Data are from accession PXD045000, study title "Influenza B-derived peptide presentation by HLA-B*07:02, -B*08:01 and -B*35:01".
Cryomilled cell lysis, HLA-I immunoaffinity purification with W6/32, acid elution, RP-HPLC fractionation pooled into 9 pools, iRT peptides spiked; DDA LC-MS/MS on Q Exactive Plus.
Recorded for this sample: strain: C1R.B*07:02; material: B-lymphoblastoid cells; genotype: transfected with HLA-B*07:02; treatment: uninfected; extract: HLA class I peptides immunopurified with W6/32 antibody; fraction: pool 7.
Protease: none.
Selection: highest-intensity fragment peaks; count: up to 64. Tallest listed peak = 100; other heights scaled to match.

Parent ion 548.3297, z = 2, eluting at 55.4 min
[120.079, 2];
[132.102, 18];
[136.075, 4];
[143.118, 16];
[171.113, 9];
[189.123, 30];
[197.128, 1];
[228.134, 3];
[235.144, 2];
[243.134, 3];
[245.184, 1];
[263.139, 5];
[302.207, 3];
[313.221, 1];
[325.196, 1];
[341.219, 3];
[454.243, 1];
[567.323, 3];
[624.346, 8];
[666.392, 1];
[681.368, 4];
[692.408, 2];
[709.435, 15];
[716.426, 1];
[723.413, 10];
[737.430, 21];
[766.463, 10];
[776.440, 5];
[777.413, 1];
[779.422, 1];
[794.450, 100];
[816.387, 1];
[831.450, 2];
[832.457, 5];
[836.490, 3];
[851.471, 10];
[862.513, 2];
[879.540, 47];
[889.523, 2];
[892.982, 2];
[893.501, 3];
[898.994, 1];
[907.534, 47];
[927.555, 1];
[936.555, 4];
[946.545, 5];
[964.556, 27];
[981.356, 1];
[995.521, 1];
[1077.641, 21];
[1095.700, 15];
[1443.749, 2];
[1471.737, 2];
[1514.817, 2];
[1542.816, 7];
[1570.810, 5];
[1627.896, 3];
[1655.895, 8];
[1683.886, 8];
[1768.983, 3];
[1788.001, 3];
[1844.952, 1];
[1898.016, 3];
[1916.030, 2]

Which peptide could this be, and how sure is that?
APRELGLGLGL
Match probability: 0.99

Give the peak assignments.
132.102 [y1] | 171.113 [y2-H2O] | 189.123 [y2] | 228.134 [internal GLG] | 243.134 [internal EL] | 302.207 [y3] | 325.196 [b3] | 341.219 [y4-H2O] | 454.243 [b4] | 567.323 [b5] | 624.346 [b6] | 666.392 [internal PRELGL] | 709.435 [a7] | 737.430 [b7] | 776.440 [b8-H2O] | 794.450 [b8] | 879.540 [a9] | 889.523 [b9-H2O] | 907.534 [b9] | 927.555 [y9] | 936.555 [a10] | 946.545 [b10-H2O] | 964.556 [b10]

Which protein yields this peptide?
RNA-binding protein 42 (RBM42, Q9BTD8), residues 233 to 243.